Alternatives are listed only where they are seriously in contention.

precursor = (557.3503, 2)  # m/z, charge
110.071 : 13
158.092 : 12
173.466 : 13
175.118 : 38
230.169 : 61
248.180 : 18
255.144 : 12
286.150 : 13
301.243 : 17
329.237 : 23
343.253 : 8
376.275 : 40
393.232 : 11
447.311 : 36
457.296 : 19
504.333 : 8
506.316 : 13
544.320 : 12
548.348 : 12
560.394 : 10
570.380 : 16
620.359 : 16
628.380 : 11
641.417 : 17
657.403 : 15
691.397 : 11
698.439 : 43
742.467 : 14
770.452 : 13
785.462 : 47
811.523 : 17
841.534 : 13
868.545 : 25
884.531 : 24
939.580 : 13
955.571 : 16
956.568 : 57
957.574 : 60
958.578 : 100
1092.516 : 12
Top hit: [+229.1629]-VQLAGLGAR (near certain)
Modifications: a TMT 6/10/11-plex tag on the N-terminus
Molecular formula: C46[13C]4H89N14[15N]O13
Monoisotopic mass: 1112.6869 Da
Share of listed intensity explained: 44%
Bond coverage: 8 of 8
Protein match: Aminomethyltransferase (CTHT_0009890, G0S0G0)
Location: 322-330
Neutral mass: 1112.686 Da
Order taken from the database: none
Ions assigned: y1 +R = 175.118; y6 = 544.320; y7 +L = 657.403; y8 +Q = 785.462; y8++ = 393.232; b1 +[+229.1629]-V = 329.237; b2 +Q = 457.296; b3 +L = 570.380; b4 +A = 641.417; b5 +G = 698.439; b6 +L = 811.523; b7 +G = 868.545; b8 +A = 939.580; y1-NH3 = 158.092; y3-NH3 = 286.150; a1 = 301.243; precursor-H2O++ = 548.348; cleaved tag = 230.169

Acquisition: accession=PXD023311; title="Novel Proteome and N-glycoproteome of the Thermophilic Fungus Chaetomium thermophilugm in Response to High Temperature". Sampled organism(s): Thermochaetoides thermophila. Enzyme used for proteolysis: trypsin. The measurements used Q Exactive Plus as the mass spectrometer and HCD for fragmentation.